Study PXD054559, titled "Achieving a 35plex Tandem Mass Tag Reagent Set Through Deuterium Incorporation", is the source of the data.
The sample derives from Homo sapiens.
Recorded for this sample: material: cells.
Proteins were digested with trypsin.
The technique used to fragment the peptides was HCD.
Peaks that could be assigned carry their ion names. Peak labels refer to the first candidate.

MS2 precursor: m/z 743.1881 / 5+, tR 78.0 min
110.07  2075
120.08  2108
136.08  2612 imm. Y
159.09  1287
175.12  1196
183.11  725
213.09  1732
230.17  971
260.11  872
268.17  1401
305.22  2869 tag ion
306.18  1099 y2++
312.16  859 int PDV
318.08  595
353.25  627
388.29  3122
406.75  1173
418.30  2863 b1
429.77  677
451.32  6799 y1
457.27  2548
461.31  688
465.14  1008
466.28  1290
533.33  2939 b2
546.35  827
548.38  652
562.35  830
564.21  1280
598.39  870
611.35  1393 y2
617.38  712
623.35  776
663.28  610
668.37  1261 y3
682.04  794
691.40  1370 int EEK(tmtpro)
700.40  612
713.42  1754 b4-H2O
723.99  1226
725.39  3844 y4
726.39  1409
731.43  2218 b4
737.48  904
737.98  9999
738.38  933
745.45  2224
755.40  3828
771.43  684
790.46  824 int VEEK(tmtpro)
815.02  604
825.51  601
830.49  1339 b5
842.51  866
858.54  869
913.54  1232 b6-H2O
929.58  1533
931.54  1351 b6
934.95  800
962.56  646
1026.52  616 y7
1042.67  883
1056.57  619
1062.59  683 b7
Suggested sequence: (tmtpro)-IDPTVTMMQVEEK(tmtpro)PDVTYSDVGGC(cam)K(tmtpro)
Confidence: strong
Theoretical neutral mass: 3710.9027 Da | Precursor mass error: +0.4 ppm | Matched intensity: 38% | Precursor neutral mass: 3710.904 Da | Order taken from the database: P3-T4, M8-Y18, S19-V21